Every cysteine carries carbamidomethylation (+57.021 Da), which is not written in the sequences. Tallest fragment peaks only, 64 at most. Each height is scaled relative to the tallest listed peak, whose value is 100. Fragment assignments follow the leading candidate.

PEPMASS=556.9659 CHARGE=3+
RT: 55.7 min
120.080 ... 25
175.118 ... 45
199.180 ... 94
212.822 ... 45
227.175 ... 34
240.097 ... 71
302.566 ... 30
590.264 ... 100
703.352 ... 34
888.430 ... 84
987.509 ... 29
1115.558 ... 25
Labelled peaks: 175.118: y(1) +R; 590.264: y(4) +YHD; 703.352: y(5) +I; 888.430: y(7) +NA; 1115.558: y(10) +GAV; 227.175: b(2) +IL; 199.180: a(2)
Suggested sequence: ILQQAGAVNAIYHDR, 0.99
PTMs: none; Elemental formula: C73H117N23O22; Calculated monoisotopic mass: 1667.8744 Da; Error: +0.9 ppm; Matched intensity: 68%; Bonds covered: 6 of 14; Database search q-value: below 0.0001; Neutral mass: 1667.876 Da

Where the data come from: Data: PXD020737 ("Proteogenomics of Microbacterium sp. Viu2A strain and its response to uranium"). Sampled organism(s): Microbacterium sp. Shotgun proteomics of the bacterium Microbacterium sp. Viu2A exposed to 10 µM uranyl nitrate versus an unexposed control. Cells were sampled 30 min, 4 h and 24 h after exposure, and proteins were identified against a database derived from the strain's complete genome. Sample details: strain: Viu2A. Proteolytic enzyme: trypsin. Which instrument? Q Exactive HF.